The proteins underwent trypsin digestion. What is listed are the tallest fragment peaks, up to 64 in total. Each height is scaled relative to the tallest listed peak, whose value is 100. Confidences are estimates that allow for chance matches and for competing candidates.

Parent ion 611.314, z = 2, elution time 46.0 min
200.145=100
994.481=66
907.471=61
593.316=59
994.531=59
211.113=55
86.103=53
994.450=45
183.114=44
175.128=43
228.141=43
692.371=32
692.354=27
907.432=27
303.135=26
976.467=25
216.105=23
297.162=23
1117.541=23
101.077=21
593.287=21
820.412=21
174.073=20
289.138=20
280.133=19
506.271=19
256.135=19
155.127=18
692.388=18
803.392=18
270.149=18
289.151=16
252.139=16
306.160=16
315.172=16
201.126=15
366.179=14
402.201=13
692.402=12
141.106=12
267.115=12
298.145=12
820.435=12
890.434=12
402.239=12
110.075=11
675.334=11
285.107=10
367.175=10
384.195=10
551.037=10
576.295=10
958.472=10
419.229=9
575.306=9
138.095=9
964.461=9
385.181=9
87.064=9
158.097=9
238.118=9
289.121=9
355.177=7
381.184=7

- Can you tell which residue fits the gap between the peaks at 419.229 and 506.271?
  They sit 87.042 apart, and that matches serine (S) (residue mass 87.032).

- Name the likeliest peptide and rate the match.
  - NLSSQVSSIMR [0.99]

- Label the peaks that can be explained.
  158.10 (y1-NH3) | 183.11 (int LS-H2O) | 200.15 (a2) | 201.13 (int LS) | 211.11 (b2-NH3) | 228.14 (b2) | 289.14 (y2-NH3) | 297.16 (y5(2+)) | 298.15 (b3-NH3) | 303.14 (int SSQ) | 306.16 (y2) | 315.17 (b3) | 384.20 (b4-H2O) | 385.18 (b4-NH3) | 402.20 (b4) | 419.23 (y3) | 506.27 (y4) | 575.31 (y5-H2O) | 576.30 (y5-NH3) | 593.32 (y5) | 675.33 (y6-NH3) | 692.37 (y6) | 803.39 (b8) | 820.44 (y7) | 890.43 (y8-NH3) | 907.47 (y8) | 976.47 (y9-H2O) | 994.48 (y9)

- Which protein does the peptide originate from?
  Flagellar motor switch protein FliM (AA973_02020, A0A1A9HC06, Helicobacter pylori), residues 66 to 76 (other genes whose proteins hold it: 6).

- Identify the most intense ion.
  It is a2 at m/z 200.145: the first 2 residues (NL), charge 1+, minus CO.